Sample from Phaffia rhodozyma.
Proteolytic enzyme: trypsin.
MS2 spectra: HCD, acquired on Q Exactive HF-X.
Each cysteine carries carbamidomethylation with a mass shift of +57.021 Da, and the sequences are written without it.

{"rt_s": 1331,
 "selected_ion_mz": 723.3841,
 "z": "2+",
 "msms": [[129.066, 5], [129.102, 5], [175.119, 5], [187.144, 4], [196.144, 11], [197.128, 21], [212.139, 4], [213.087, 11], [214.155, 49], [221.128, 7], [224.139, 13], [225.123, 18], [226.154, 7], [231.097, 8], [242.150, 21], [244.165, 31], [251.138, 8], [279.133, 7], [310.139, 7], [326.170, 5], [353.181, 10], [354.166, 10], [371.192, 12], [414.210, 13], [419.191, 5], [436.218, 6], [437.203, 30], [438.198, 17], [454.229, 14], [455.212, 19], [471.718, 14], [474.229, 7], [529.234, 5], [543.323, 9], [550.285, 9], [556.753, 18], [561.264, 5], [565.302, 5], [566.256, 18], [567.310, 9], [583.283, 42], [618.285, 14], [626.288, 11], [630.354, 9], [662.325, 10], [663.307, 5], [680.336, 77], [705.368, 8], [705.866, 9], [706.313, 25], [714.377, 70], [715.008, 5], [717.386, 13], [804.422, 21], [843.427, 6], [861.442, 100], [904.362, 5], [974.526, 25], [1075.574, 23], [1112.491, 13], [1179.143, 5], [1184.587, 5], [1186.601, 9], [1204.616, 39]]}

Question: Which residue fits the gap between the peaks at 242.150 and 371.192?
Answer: Observed difference: 129.042. Matching residue: glutamate (E). Residue mass: 129.043.

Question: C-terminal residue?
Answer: Lysine, K.

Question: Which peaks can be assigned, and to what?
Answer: y2 +PK (244.165) | y4 +GK[GG] (543.323) | y5 +S (630.354) | y6 +S (717.386) | y7 +S (804.422) | y8 +G (861.442) | y9 +L (974.526) | y10 +T (1075.574) | y11 +E (1204.616) | b2 +QI (242.150) | b3 +E (371.192) | y1-H2O (129.102) | y2-H2O (226.154) | y8-H2O (843.427) | y11-H2O (1186.601) | b2-H2O (224.139) | b2-NH3 (225.123) | b3-H2O (353.181) | b3-NH3 (354.166) | b4-H2O (454.229) | b4-NH3 (455.212) | b5-H2O (567.310) | b11-H2O (1184.587) | a2 (214.155) | precursor-H2O++ (714.377) | int ET-H2O (213.087) | int ET (231.097) | int SSGK[GG] (474.229)

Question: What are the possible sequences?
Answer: QIETLGSSSGK[GG]PK
Probability correct: 99%

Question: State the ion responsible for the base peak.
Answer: At m/z 861.442: y8, corresponding to the last 8 residues (GSSSGKPK), charge 1+.